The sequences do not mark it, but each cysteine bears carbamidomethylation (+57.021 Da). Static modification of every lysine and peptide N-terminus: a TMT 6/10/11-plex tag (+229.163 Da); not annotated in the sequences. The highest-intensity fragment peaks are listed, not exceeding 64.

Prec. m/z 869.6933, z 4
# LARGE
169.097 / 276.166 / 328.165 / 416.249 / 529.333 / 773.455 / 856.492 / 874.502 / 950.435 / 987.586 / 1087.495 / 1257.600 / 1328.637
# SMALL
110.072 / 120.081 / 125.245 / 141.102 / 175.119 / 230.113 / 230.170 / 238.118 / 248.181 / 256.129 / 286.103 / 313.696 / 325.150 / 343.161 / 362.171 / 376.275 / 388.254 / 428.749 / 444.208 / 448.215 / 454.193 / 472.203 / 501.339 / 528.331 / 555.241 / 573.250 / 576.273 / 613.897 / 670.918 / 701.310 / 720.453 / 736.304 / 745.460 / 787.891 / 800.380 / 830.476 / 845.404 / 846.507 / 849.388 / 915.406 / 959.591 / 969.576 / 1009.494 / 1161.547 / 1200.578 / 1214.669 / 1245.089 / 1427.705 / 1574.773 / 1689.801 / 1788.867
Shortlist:
1. WLPFTIPASSETQVDFVAGLHTLCGAGDTR, very strong, 99%
Elemental formula: C153[13C]4H240N39[15N]O47S
Calculated mass: 3474.7445 Da
Precursor mass error: -0.1 ppm
Explained intensity: 85%
Cleavages seen: 21 of 29
Taxon: Gadus morhua
Precursor neutral mass: 3474.744 Da
Order taken from the database: P3-F4, P7-E11, T12-Q13, G25-A26, G27-D28
Marked peaks: imm(H) at 110.072, imm(F) at 120.081, internal PA-CO at 141.102, internal PA at 169.097, y1+ at 175.119, internal TQ at 230.113, intact tag at 230.170, internal PAS-H2O at 238.118, internal PAS at 256.129, y2+ at 276.166, internal QVD at 343.161, internal VDF at 362.171, a1+ at 388.254, b1+ at 416.249, internal TQVD at 444.208, y4+ at 448.215, internal PASSE at 472.203, a2+ at 501.339, b2+ at 529.333, internal PASSET at 573.250, y6+ at 576.273, y7+ at 736.304, a4+ at 745.460, b4+ at 773.455, y15++ at 787.891, y16++ at 845.404, a5+ at 846.507, y8+ at 849.388, b5-H2O+ at 856.492, b5+ at 874.502, y9+ at 950.435, a6+ at 959.591, b6-H2O+ at 969.576, b6+ at 987.586, y19++ at 1009.494, y10+ at 1087.495, y11+ at 1200.578, y24++ at 1245.089, y12+ at 1257.600, y13+ at 1328.637, y14+ at 1427.705, y15+ at 1574.773, y16+ at 1689.801, y17+ at 1788.867

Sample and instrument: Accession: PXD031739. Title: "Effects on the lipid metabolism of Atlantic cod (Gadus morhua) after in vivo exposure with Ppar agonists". The sample was prepared from Gadus morhua. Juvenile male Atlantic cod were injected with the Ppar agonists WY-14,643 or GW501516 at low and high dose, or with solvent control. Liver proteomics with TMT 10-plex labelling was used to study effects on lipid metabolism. The sample: material: liver. The peptides result from digestion with trypsin. The peptide ions were fragmented by HCD; the mass spectrometer was Q Exactive.